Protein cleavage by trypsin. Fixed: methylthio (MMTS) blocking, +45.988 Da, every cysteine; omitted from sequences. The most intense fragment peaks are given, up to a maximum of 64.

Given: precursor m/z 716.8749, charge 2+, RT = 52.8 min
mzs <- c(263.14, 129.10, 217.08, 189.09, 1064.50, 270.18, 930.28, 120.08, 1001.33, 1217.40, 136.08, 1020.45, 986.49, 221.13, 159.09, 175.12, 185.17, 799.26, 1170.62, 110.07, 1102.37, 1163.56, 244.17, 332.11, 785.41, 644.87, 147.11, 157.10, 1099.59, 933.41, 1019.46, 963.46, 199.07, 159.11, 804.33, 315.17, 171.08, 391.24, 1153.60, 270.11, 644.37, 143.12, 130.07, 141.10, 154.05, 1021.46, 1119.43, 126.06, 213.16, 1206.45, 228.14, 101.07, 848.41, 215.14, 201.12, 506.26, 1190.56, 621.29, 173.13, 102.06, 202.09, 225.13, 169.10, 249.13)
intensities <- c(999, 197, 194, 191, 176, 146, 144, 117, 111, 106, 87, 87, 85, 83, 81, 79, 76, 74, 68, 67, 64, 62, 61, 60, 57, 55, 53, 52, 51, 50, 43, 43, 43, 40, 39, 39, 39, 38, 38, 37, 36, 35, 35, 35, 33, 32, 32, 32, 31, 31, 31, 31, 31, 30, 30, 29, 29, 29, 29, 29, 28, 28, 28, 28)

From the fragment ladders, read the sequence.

The precursor m/z of 716.8749 at charge 2+ translates to a neutral mass of 1431.735 Da.

The y ions, taken from the C-terminus, build up from water plus a proton (19.018):
y1 147.11: +128.09 = K
y2 244.17: +97.06 = P
y3 391.24: +147.07 = F
y4 506.26: +115.02 = D
y5 621.29: +115.03 = D
y7 848.41: +227.12 = a gap (could be A + R, or L/I + N, or Q + V, in either order)
y8 963.46: +115.05 = D
y9 1064.50: +101.04 = T
y10 1163.56: +99.06 = V
End of the y ladder to MH+: 269.18 = a gap (could be L/I + R, in either order)

The b series is read from the N-terminus and starts from a proton (1.007):
b(n) 157.10: +156.09 = a gap (could be R, or G + V, in either order)
b(n) 270.18: +113.08 = L/I

These steps get as far as <156.09>LVTD<227.12>DDFPK, leaving the gaps open. I and L are not distinguished.

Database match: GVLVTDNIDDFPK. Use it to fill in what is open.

Gap 156.09 -> GV (156.090)
Gap 227.12 -> NI (227.127)
Total: 1431.725 Da calculated, 1431.735 Da from the precursor.

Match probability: 90%
Marked peaks: 120.08 -> F immonium; 129.10 -> a2; 147.11 -> y1; 157.10 -> b2; 244.17 -> y2; 270.18 -> b3; 391.24 -> y3; 506.26 -> y4; 621.29 -> y5; 848.41 -> y7; 963.46 -> y8; 1064.50 -> y9; 1163.56 -> y10